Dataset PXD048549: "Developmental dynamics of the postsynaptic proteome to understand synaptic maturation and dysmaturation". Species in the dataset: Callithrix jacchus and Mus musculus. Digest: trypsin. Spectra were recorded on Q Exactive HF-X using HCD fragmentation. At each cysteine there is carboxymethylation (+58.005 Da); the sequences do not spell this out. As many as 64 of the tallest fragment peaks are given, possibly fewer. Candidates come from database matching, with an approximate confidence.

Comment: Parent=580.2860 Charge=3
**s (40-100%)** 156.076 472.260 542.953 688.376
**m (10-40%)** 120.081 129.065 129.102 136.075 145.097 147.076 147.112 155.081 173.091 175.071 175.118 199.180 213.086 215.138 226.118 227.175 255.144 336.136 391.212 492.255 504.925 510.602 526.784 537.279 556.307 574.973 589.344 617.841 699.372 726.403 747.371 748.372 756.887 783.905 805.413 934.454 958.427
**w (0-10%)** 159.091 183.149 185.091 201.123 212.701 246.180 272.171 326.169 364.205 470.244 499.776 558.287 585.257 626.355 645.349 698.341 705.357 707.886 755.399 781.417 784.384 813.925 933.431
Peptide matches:
* SSSSVHLMEPQTTVVH 90%
Modifications: none
Bonds covered: 7 of 15
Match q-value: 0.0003
Neutral mass: 1737.836 Da
Peptide ends: one end was not made by the enzyme
Residues the ladder does not order: S3-H6, M8-E9, P10-Q11, T12-V14
Fragment ions:
- y1+, 156.076
- a2+, 147.076
- y2+, 255.144
- y5+, 556.307
- b2+, 175.071
- b9+, 958.427
- y7++, 391.212
- b7+, 698.341
- y7+, 781.417
- b6+, 585.257